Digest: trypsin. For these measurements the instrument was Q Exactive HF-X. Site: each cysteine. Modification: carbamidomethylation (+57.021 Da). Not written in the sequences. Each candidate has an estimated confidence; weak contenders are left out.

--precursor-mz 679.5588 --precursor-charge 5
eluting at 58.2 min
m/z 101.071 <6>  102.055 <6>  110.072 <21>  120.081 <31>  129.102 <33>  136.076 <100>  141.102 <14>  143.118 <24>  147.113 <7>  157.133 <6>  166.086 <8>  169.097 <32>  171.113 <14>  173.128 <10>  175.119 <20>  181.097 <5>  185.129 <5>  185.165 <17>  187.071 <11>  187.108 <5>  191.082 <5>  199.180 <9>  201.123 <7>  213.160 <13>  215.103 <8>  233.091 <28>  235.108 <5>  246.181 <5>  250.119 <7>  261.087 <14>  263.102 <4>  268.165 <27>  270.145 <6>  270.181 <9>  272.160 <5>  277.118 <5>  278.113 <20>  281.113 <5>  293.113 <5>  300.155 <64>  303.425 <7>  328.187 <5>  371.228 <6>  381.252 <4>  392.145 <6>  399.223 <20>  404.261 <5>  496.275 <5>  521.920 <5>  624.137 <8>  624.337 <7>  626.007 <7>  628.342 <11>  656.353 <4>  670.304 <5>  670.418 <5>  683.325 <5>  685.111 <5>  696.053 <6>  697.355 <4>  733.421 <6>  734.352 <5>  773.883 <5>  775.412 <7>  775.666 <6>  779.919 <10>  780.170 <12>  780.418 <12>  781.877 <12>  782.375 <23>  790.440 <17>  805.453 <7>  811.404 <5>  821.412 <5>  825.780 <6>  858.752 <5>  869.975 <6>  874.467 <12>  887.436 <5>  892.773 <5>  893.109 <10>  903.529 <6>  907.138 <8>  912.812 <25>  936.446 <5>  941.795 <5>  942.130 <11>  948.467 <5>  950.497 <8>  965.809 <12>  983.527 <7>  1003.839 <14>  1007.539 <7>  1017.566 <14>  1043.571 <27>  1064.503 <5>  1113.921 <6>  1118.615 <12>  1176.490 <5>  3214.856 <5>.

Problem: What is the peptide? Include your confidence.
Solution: YNPAVIDFEMKPIHEILQHTNLGSLETKR (prob. 99%)

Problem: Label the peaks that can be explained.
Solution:
imm(Y): 136.076
imm(F): 120.081
y18++: 1043.571
int(PAV): 268.165
y23+++: 912.812
imm(H): 110.072
y1+: 175.119
int(AVID): 399.223
b2+: 278.113
y7+: 790.440
b2-NH3+: 261.087
y9+: 1017.566
y22+++: 874.467
y10+: 1118.615
y11++: 628.342
y24+++: 950.497
y27^5: 624.137
y14++: 805.453
y25+++: 983.527
y27^5 iso1: 624.337
a2+: 250.119
y16+++: 626.007
y6+: 733.421
y8+: 903.529
imm(Q): 101.071
y15++: 869.975
y18+++: 696.053
imm(E): 102.055
int(LGSL): 371.228
int(DFE): 392.145
y3+: 404.261
int(VID): 328.187
int(PAVID): 496.275
int(PAVI): 381.252